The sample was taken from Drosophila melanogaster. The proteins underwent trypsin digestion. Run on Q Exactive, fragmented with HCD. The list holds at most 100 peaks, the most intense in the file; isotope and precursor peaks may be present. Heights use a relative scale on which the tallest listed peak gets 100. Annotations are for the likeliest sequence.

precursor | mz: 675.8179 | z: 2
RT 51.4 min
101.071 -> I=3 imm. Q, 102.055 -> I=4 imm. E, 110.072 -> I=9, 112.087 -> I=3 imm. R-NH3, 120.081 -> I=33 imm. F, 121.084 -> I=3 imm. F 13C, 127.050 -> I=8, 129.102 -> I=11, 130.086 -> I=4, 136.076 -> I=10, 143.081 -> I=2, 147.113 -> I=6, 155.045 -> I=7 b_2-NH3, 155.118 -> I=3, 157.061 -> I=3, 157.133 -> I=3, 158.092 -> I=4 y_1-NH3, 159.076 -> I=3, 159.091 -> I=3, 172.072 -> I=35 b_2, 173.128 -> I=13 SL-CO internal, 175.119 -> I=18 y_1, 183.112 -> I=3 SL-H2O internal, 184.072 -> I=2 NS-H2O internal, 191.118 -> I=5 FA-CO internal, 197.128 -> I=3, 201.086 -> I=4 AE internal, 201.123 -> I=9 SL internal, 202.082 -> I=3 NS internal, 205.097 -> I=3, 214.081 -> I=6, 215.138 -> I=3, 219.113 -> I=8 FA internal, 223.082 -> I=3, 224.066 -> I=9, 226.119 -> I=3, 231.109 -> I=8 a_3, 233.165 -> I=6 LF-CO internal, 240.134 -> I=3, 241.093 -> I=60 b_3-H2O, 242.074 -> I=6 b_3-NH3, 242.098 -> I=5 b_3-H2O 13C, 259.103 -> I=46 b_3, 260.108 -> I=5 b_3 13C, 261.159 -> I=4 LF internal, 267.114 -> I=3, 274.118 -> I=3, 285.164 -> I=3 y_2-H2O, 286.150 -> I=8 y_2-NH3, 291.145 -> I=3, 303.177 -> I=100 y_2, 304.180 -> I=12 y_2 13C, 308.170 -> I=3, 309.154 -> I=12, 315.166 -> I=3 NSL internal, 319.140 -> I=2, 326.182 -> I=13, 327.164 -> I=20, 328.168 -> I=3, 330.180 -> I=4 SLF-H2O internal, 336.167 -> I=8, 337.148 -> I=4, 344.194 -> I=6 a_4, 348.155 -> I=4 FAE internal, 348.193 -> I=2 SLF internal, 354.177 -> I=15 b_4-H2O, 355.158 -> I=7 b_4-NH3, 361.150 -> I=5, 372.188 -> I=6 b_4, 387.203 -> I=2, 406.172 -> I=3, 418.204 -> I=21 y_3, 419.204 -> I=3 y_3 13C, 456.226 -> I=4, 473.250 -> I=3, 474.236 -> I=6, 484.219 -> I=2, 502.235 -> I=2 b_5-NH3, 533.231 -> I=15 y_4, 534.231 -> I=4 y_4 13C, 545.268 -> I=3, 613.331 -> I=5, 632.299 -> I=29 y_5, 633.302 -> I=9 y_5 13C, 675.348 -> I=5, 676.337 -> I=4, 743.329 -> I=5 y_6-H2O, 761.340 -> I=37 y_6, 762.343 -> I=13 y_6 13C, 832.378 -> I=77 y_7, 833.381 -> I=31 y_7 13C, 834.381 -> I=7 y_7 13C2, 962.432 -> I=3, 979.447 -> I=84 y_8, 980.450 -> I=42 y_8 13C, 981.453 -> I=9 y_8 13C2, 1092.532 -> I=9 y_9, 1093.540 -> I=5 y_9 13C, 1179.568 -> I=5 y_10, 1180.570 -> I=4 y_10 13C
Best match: GNSLFAEVDDQR [very high, 99%]
Elemental formula: C56H87N17O22
Mass error: +0.1 ppm
Matched intensity: 80%
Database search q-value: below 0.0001
Observed mass: 1349.621 Da
Stretches of unproven order: G1-N2